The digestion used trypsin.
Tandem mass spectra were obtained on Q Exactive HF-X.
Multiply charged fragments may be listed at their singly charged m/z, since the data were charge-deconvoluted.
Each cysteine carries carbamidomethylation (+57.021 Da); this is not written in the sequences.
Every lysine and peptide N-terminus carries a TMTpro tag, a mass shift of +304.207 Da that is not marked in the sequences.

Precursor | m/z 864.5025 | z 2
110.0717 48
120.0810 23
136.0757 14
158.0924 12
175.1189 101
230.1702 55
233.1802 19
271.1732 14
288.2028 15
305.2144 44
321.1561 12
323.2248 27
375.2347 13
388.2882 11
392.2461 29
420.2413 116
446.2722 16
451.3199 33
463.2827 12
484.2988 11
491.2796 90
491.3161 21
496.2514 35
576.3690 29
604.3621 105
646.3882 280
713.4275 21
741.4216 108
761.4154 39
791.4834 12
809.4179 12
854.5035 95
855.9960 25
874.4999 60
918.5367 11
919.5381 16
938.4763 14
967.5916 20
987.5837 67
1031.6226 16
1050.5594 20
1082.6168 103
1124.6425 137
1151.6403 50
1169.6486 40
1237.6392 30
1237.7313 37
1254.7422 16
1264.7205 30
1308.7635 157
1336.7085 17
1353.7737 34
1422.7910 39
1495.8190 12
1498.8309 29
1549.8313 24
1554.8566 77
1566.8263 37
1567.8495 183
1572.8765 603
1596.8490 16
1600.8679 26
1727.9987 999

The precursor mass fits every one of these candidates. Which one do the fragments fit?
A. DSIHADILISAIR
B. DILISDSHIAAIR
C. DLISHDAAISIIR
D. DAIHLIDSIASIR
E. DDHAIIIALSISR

D fits best.

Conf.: secure
Annotation: 175.1189 [y1 +R] | 288.2028 [y2 +I] | 375.2347 [y3 +S] | 446.2722 [y4 +A] | 646.3882 [y6 +SI] | 761.4154 [y7 +D] | 874.4999 [y8 +I] | 987.5837 [y9 +L] | 1124.6425 [y10 +H] | 1237.7313 [y11 +I] | 1308.7635 [y12 +A] | 420.2413 [b1 +D] | 491.2796 [b2 +A] | 604.3621 [b3 +I] | 741.4216 [b4 +H] | 854.5035 [b5 +L] | 967.5916 [b6 +I] | 484.2988 [b6²⁺] | 1082.6168 [b7 +D] | 1169.6486 [b8 +S] | 1353.7737 [b10 +IA] | 158.0924 [y1-NH3] | 271.1732 [y2-NH3] | 1151.6403 [b8-H2O] | 1264.7205 [b9-H2O] | 1422.7910 [b11-H2O] | 392.2461 [a1] | 463.2827 [a2] | 576.3690 [a3] | 713.4275 [a4] | 855.9960 [prec-NH3²⁺] | 1727.9987 [prec] | 110.0717 [imm(H)] | 305.2144 [cleaved tag]